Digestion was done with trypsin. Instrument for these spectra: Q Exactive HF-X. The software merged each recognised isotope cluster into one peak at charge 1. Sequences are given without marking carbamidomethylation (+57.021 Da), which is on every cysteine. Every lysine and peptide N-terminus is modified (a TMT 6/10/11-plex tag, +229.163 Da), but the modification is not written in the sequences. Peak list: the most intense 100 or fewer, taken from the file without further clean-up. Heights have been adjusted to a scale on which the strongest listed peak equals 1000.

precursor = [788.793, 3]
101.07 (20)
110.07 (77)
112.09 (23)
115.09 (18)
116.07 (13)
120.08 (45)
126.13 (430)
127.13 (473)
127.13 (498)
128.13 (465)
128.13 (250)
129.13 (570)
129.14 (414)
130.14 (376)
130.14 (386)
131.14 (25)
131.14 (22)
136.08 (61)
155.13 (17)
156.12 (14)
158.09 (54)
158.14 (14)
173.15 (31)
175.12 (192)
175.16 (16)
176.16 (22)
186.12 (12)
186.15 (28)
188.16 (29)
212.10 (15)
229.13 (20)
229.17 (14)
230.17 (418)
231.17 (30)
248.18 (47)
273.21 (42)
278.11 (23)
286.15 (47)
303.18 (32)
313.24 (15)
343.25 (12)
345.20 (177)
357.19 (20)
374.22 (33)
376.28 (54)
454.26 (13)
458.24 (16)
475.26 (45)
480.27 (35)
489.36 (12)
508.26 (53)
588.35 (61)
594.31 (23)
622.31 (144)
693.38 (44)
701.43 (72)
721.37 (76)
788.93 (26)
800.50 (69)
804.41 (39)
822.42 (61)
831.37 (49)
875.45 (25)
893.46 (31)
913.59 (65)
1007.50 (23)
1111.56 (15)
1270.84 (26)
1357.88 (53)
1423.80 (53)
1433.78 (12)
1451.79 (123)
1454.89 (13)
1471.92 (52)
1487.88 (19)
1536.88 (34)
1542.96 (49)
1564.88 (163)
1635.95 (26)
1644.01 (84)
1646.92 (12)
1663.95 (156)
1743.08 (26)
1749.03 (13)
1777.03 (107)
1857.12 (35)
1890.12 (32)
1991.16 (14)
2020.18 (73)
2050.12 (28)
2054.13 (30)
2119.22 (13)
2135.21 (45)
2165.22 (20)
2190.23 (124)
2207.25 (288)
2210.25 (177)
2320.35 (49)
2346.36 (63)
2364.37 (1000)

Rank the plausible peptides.
DYNVTANSKLVIITAGAR, probability 0.99

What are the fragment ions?
imm. R-NH3 at 112.09, tag reporter at 126.13, tag reporter at 127.13, tag reporter at 127.13, tag reporter at 128.13, tag reporter at 128.13, tag reporter at 129.13, tag reporter at 129.14, tag reporter at 130.14, tag reporter at 130.14, tag reporter at 131.14, tag reporter at 131.14, imm. Y at 136.08, y(1)-NH3+ at 158.09, y(1)+ at 175.12, y(2)-NH3+ at 229.13, cleaved tag at 230.17, cleaved tag 13C at 231.17, YN internal at 278.11, y(3)-NH3+ at 286.15, y(3)+ at 303.18, b(1)+ at 345.20, y(4)-NH3+ at 357.19, y(4)+ at 374.22, y(5)-NH3+ at 458.24, y(5)+ at 475.26, a(2)+ at 480.27, b(2)+ at 508.26, y(6)+ at 588.35, a(3)+ at 594.31, b(3)+ at 622.31, a(4)+ at 693.38, y(7)+ at 701.43, b(4)+ at 721.37, y(8)+ at 800.50, b(5)-H2O+ at 804.41, b(5)+ at 822.42, b(6)-H2O+ at 875.45, b(6)+ at 893.46, y(9)+ at 913.59, b(7)+ at 1007.50, y(10)+ at 1270.84, y(11)+ at 1357.88, a(9)+ at 1423.80, b(9)-H2O+ at 1433.78, b(9)+ at 1451.79, y(12)-NH3+ at 1454.89, y(12)+ at 1471.92, a(10)+ at 1536.88, y(13)+ at 1542.96, b(10)+ at 1564.88, a(11)+ at 1635.95, y(14)+ at 1644.01, b(11)-NH3+ at 1646.92, b(11)+ at 1663.95, y(15)+ at 1743.08, a(12)+ at 1749.03, b(12)+ at 1777.03, y(16)+ at 1857.12, b(13)+ at 1890.12, b(14)+ at 1991.16, y(17)+ at 2020.18, b(16)+ at 2119.22, precursor+ at 2364.37

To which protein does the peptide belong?
L-lactate dehydrogenase A chain (LDHA, P00338), residues 82 to 99.